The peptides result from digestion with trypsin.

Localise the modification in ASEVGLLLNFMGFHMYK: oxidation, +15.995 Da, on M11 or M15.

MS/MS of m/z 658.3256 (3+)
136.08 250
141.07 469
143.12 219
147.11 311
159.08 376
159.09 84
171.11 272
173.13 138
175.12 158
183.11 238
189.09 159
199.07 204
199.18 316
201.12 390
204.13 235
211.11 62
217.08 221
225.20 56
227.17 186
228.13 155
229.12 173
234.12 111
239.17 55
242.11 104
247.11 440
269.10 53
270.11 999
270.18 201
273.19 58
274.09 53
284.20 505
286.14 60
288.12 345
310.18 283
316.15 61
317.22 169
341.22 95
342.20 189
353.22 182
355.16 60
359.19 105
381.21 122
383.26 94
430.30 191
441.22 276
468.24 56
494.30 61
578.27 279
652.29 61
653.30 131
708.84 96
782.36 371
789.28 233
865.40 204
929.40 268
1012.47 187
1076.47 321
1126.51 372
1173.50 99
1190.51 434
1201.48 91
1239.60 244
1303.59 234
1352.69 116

Placement on M11 fits y3 at 441.22, y4 at 578.27 and y6 at 782.36; placement on M15 does not. Site = M11; peptide = ASEVGLLLNFM[Oxidation]GFHMYK.

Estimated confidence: 99%
Explained peaks: Imm-Y = 136.08 | b2-H2O = 141.07 | int GL-CO = 143.12 | y1 = 147.11 | b2 = 159.08 | int GL = 171.11 | int SE-CO = 189.09 | int SE-H2O = 199.07 | int LL-CO = 199.18 | int EV-CO = 201.12 | int EV-H2O = 211.11 | int SE = 217.08 | int LL = 227.17 | int LN = 228.13 | int EV = 229.12 | int HM = 269.10 | b3-H2O = 270.11 | int VGL = 270.18 | int GLL = 284.20 | int EVG = 286.14 | b3 = 288.12 | y2 = 310.18 | int LLN = 341.22 | int VGLL = 383.26 | y3 = 441.22 | y4 = 578.27 | y10^2 = 652.29 | y11^2 = 708.84 | y6 = 782.36 | y7-CH4SO = 865.40 | y7 = 929.40 | y8-CH4SO = 1012.47 | y8 = 1076.47 | y9-CH4SO = 1126.51 | y9 = 1190.51 | y10-CH4SO = 1239.60 | y10 = 1303.59